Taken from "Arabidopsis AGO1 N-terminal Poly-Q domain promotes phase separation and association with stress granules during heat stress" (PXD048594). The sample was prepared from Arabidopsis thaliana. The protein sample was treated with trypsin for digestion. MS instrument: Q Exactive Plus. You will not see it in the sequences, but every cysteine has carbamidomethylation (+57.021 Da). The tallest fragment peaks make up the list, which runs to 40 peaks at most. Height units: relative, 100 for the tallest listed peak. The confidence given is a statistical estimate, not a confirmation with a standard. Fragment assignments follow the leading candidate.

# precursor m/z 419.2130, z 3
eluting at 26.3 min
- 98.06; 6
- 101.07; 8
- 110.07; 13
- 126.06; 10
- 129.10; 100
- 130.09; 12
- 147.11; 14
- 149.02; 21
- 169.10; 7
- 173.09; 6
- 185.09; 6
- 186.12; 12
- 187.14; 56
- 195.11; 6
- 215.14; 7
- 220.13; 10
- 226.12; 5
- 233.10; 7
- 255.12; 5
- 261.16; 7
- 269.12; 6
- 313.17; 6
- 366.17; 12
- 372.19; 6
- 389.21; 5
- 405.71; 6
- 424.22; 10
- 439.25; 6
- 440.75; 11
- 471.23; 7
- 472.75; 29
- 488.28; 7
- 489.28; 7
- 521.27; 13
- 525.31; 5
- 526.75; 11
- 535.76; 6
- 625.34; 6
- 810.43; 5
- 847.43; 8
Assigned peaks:
| m/z | ion |
|---|---|
| 147.11 | y1 |
| 261.16 | y2 |
| 389.21 | y3 |
| 195.11 | y3^2 |
| 488.28 | y4 |
| 625.34 | y5 |
| 313.17 | y5^2 |
| 810.43 | y7 |
| 405.71 | y7^2 |
| 471.23 | y8^2 |
| 535.76 | y9^2 |
| 186.12 | b2 |
| 129.10 | y1-H2O |
| 130.09 | y1-NH3 |
| 372.19 | y3-NH3 |
| 526.75 | y9-H2O^2 |
| 169.10 | b2-NH3 |
| 101.07 | immonium Q |
| 110.07 | immonium H |
Candidate: GKEMGQHVQNK [near certain, 99%]
Chemical formula: C51H86N18O17S | Mass error: +2.6 ppm | Cleavages seen: 8 of 10 | Protein: Oleosin 21.2 kDa (At5g40420, Q39165) | Measured neutral mass: 1254.617 Da